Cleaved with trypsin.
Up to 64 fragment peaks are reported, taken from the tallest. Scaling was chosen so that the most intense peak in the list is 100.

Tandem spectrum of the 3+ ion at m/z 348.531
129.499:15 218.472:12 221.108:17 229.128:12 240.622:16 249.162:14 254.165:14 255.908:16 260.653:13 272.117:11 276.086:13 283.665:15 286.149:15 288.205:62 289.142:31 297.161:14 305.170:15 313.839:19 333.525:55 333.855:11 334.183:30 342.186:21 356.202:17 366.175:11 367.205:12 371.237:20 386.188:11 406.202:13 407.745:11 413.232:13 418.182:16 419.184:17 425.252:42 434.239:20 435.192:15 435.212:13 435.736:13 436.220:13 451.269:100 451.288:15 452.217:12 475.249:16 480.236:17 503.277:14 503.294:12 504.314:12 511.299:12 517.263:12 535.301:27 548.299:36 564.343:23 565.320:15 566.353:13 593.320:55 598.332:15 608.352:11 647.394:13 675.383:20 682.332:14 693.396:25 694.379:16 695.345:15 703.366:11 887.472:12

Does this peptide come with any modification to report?
Yes, record carbamidomethylation on the N-terminus.

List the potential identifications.
[Carbamidomethyl]-HRELYLR (probable, 85%); else H[Carbamidomethyl]RELYLR (outside chance, 5%)

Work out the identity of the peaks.
b3^2 = 240.622, y2 = 288.205, b4^2 = 297.161, ELY internal = 406.202, y6^2 = 425.252, y3-NH3 = 434.239, y3 = 451.269, b3 = 480.236, y4 = 564.343, a4 = 565.320, b4 = 593.320, y5-H2O = 675.383, y5 = 693.396

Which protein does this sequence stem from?
Very-long-chain (3R)-3-hydroxyacyl-CoA dehydratase 3 (HACD3, Q9P035), residues 16 to 22.